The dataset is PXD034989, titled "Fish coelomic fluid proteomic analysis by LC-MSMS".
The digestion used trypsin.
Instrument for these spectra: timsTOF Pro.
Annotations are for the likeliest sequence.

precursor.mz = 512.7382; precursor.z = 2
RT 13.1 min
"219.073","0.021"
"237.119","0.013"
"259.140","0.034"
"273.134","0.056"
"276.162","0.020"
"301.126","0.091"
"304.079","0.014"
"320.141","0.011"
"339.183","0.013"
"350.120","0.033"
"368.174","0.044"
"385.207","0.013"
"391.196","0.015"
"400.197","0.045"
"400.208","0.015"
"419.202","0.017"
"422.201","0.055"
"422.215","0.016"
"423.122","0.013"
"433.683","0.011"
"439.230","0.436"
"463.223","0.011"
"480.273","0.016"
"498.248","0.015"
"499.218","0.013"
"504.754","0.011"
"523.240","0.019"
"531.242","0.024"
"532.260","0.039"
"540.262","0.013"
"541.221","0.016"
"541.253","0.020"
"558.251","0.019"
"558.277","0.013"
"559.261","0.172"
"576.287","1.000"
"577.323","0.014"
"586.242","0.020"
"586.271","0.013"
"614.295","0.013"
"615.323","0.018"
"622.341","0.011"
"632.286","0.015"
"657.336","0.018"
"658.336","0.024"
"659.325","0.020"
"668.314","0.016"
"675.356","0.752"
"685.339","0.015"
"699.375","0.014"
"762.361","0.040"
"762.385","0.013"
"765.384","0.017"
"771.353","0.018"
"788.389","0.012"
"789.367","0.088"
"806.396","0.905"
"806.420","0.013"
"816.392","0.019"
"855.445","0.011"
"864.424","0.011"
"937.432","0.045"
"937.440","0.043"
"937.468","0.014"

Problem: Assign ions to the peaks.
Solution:
| m/z | ion |
|---|---|
| 259.140 | y2-NH3 |
| 273.134 | int. HY-CO |
| 276.162 | y2 |
| 301.126 | int. HY |
| 350.120 | b3 |
| 368.174 | int. MVH |
| 400.197 | int. VHY |
| 422.201 | y3-NH3 |
| 439.230 | y3 |
| 499.218 | int. MMVH |
| 558.251 | a5 |
| 558.277 | y4-H2O |
| 559.261 | y4-NH3 |
| 576.287 | y4 |
| 586.242 | b5 |
| 675.356 | y5 |
| 788.389 | y6-H2O |
| 789.367 | y6-NH3 |
| 806.396 | y6 |
| 937.440 | y7 |

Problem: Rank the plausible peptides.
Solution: SMMVHYTR
Estimated confidence: 0.99

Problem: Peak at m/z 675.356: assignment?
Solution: What appears at m/z 675.356 is y5, namely the last 5 residues (VHYTR), charge 1+.